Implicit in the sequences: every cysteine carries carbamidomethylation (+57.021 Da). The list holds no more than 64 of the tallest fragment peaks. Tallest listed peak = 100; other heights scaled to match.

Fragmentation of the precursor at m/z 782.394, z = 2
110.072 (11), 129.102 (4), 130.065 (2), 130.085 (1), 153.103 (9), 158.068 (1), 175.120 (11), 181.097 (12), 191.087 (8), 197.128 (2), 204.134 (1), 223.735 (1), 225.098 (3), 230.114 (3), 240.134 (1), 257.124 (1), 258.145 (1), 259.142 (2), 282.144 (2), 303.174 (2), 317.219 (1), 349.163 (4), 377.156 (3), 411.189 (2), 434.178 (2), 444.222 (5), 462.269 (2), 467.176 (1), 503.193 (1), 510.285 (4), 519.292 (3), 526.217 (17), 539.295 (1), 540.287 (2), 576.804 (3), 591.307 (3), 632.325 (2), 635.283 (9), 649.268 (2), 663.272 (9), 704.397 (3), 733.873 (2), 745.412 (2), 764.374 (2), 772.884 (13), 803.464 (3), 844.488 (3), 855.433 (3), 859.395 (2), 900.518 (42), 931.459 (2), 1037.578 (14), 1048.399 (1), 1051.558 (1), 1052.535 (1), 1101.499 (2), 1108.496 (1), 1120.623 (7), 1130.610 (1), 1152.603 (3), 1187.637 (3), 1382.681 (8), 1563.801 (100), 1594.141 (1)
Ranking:
1. [-17.0265]-QAGHGSQAVIITQDR (very likely, 90%)
PTMs: cyclisation to pyroglutamate on the N-terminus | Intensity explained: 11% | Cleavages seen: 6 of 14 | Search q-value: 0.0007 | Species: Streptomyces rimosus | Precursor neutral mass: 1562.773 Da
Explained peaks:
mz,ion
175.12,y1
745.41,y6
844.49,y7
1130.61,y10
1187.64,y11
377.16,b4
434.18,b5
649.27,b7
349.16,a4
110.07,H immonium

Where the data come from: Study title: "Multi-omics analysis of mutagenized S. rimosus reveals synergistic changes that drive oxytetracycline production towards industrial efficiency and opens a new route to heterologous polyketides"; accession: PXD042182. The sample originates from Streptomyces rimosus subsp. rimosus. Experimental condition: material: cells. Cleaved with trypsin. Acquisition instrument: Q Exactive HF. Note that fragments of known charge are reported as if singly charged.